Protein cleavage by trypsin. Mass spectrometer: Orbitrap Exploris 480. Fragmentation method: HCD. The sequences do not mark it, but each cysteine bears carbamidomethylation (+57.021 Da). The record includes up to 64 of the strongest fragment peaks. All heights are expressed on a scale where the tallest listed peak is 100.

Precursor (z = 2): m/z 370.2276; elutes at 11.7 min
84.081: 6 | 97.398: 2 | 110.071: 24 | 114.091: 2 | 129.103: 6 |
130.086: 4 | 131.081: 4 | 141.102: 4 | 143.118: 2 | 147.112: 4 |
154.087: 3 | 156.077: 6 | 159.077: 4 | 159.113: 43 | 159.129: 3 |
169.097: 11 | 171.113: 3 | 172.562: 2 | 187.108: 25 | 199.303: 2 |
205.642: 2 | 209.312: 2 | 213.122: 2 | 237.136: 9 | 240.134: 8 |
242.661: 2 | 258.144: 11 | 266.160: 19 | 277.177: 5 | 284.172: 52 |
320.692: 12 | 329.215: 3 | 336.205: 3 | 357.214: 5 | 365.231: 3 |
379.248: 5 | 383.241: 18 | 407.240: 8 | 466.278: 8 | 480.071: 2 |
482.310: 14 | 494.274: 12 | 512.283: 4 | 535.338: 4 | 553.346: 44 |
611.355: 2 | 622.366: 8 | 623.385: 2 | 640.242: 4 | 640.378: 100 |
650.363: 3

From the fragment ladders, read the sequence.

Charge 2+ and m/z 370.2276 put the neutral mass of the precursor at 738.441 Da.

y ions: C-terminus first, starting mass water plus a proton (19.018):
y1 147.112: +128.094 = K
y2 284.172: +137.060 = H
y3 383.241: +99.069 = V
y4 482.310: +99.069 = V
y5 553.346: +71.036 = A
y6 640.378: +87.032 = S
The gap from the last y ion to the whole peptide (MH+) is 99.07, which corresponds to V

The b series goes from the N-terminus, and its starting value is a proton (1.007):
b2 187.108: +186.101 = a gap that may be S + V (this step gives no order)
b3 258.144: +71.036 = A
b4 357.214: +99.070 = V
The last b ion falls 364.22 short of MH+ minus water, which corresponds to an unassigned stretch

Matched to VSAVVHK, 738.439 Da calc.

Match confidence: almost certain
Peaks accounted for:
| m/z | ion |
|---|---|
| 84.081 | imm. K-NH3 |
| 110.071 | imm. H |
| 129.103 | y1-H2O+ |
| 130.086 | y1-NH3+ |
| 131.081 | internal-SA-CO |
| 143.118 | internal-AV-CO |
| 147.112 | y1+ |
| 159.077 | internal-SA |
| 159.113 | a2+ |
| 169.097 | b2-H2O+ |
| 171.113 | internal-AV |
| 187.108 | b2+ |
| 237.136 | internal-VH |
| 240.134 | b3-H2O+ |
| 258.144 | b3+ |
| 266.160 | y2-H2O+ |
| 277.177 | y5++ |
| 284.172 | y2+ |
| 320.692 | y6++ |
| 329.215 | a4+ |
| 336.205 | internal-VVH |
| 357.214 | b4+ |
| 365.231 | y3-H2O+ |
| 383.241 | y3+ |
| 407.240 | internal-AVVH |
| 482.310 | y4+ |
| 553.346 | y5+ |
| 622.366 | y6-H2O+ |
| 640.378 | y6+ |